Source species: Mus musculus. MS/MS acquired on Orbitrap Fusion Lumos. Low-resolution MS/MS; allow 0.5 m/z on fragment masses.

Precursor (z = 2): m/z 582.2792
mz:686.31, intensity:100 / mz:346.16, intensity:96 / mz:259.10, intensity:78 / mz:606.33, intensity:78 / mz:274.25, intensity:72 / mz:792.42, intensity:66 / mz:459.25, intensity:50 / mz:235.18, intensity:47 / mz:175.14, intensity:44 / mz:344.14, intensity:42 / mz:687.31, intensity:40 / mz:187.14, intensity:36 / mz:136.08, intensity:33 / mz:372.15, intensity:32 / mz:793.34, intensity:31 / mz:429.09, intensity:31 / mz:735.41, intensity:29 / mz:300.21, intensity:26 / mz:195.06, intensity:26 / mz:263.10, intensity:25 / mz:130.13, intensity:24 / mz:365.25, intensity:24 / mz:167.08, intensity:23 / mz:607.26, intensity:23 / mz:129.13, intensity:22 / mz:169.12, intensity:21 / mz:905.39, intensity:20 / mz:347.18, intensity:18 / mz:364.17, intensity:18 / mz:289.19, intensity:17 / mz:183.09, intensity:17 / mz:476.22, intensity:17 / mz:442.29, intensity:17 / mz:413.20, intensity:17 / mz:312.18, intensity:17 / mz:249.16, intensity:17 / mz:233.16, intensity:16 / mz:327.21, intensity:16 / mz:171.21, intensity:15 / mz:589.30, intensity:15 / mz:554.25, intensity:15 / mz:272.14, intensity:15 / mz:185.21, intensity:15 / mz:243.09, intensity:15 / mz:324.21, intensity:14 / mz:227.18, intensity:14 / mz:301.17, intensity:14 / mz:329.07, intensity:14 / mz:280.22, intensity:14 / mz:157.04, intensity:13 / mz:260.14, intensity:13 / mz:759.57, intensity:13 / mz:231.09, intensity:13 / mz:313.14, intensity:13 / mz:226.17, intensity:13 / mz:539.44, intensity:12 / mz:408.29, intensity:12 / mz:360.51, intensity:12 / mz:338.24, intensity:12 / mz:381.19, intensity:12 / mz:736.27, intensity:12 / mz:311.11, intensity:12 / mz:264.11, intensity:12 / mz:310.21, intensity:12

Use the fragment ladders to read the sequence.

Precursor record: m/z 582.2792 | charge 2+ | neutral mass 1162.544 Da.

The y series is read from the C-terminus and starts from water plus a proton (19.018):
y1 175.14: +156.12 = R
y2 289.19: +114.05 = N
y3 346.16: +56.97 = G
y4 459.25: +113.09 = L/I
y5 606.33: +147.08 = F
y6 735.41: +129.08 = E
y7 792.42: +57.01 = G
y8 905.39: +112.97 = L/I
From the last y ion up to MH+: 258.16 = a mass that would fit E + E

b series from the N-terminal end, starting value H+ (1.007):
b2 259.10: +258.09 = a mass that would fit E + E
b3 372.15: +113.05 = L/I
b4 429.09: +56.94 = G

That gives <gap 258.09>LGEFLGNR; these steps do not settle the rest. L stands for leucine or isoleucine, which have the same mass.

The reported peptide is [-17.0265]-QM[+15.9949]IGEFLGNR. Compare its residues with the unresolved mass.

- [-17.0265]-QM[+15.9949]: calculated 258.067, observed 258.09
The peptide's calculated mass is 1162.544 Da.

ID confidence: near certain
Fragment ions: y1 (175.14), a2 (231.09), b2 (259.10), y2-17 (272.14), y2 (289.19), a3 (344.14), y3 (346.16), b3 (372.15), b4 (429.09), y4 (459.25), y5-17 (589.30), y5 (606.33), y5 isotope (607.26), y6 (735.41), y6 isotope (736.27), y7 (792.42), y7 isotope (793.34), y8 (905.39)